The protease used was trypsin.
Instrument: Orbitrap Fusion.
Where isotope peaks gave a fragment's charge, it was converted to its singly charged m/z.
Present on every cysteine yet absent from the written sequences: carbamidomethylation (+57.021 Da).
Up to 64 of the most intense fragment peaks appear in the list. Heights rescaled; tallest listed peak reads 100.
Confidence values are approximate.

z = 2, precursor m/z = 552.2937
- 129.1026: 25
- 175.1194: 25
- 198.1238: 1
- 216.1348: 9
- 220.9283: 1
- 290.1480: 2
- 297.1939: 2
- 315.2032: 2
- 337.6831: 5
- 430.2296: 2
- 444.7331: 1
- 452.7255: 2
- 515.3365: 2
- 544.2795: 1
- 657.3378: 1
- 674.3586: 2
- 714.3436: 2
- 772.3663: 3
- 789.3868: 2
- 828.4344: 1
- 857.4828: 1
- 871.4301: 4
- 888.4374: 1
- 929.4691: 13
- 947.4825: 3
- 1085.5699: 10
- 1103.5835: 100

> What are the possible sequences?
SKVDEVRDR 99%

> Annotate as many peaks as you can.
175.1194 y1 | 198.1238 b2-H2O | 216.1348 b2 | 290.1480 y2 | 297.1939 b3-H2O | 315.2032 b3 | 337.6831 y5²⁺ | 430.2296 b4 | 444.7331 y7²⁺ | 657.3378 y5-NH3 | 674.3586 y5 | 772.3663 y6-NH3 | 789.3868 y6 | 871.4301 y7-NH3 | 929.4691 b8 | 1103.5835 prec

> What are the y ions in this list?
y1, y2, y5, y6 and y7.

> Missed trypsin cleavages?
missed=2; after K2 and R7.

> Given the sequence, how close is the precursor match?
m/z calculated: 552.2938. Resulting error: -0.2 ppm.

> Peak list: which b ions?
b2, b3, b4 and b8.